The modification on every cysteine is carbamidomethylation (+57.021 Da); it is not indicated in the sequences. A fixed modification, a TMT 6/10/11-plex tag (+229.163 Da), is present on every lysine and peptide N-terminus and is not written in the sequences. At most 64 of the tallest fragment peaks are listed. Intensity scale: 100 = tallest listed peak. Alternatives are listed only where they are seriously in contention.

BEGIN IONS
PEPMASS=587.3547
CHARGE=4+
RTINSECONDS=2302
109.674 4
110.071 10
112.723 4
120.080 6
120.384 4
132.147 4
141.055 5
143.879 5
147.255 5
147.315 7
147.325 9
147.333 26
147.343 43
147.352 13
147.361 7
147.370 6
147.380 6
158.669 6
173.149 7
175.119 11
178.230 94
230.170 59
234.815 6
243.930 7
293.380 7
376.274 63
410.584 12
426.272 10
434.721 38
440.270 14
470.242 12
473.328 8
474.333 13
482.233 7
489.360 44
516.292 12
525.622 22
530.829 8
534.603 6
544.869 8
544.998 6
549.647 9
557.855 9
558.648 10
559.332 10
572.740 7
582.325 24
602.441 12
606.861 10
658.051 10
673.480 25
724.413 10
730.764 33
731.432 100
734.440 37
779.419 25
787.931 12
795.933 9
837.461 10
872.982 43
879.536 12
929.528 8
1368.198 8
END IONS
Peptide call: KYEPPRSEEVAILK
Probability: 0.99
Modifications: only the fixed ones | Intensity explained: 42% | Bonds covered: 7 of 13 | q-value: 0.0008 | Protein: Cyclin-H (Ccnh, Q9R1A0) | Protein positions: 261-274 | Species: Rattus norvegicus
What each peak is: 376.274 -> y1 | 489.360 -> y2 | 602.441 -> y3 | 673.480 -> y4 | 559.332 -> y8(2+) | 734.440 -> y11(2+) | 879.536 -> b3 | 440.270 -> b3(2+) | 410.584 -> b6(3+) | 787.931 -> b9(2+) | 525.622 -> b9(3+) | 837.461 -> b10(2+) | 558.648 -> b10(3+) | 872.982 -> b11(2+) | 582.325 -> b11(3+) | 929.528 -> b12(2+) | 606.861 -> b6-NH3(2+) | 779.419 -> b9-NH3(2+) | 230.170 -> tag ion

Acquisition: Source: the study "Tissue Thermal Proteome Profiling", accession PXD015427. The biological source of the sample is Rattus norvegicus. Protein cleavage by trypsin. MS2 spectra: HCD, acquired on Q Exactive.